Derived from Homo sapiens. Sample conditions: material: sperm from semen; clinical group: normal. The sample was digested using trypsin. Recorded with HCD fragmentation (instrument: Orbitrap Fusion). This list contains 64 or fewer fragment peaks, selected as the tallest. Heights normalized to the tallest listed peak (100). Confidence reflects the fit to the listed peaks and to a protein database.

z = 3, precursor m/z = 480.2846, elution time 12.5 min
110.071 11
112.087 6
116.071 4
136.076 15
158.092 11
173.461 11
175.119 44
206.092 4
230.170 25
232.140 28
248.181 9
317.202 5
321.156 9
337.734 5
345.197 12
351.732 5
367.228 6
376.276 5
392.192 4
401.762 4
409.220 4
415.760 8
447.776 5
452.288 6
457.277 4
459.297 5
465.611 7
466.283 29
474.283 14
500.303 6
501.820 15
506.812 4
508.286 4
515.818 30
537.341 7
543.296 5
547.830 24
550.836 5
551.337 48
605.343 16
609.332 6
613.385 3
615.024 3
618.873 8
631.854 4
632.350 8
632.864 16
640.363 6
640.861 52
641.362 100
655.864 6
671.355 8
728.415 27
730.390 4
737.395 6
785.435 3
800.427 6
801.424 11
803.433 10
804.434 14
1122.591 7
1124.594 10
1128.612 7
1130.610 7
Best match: [TMT6plex]-DK[TMT6plex]QTVAYR (0.99)
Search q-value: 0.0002; Organism: Homo sapiens; Measured neutral mass: 1437.832 Da; Order taken from the database: none
Annotation:
112.09 imm(R-17)
136.08 imm(Y)
158.09 y1-17
175.12 y1
230.17 whole tag
317.20 a1
321.16 y2-17
345.20 b1
351.73 b2^2
392.19 y3-17
409.22 y3
415.76 b3^2
457.28 b4-18^2
466.28 b4^2
474.28 prec-18^3
506.81 b5-18^2
508.29 y4
515.82 b5^2
547.83 y7^2
551.34 b6^2
609.33 y5
632.86 b7^2
737.40 y6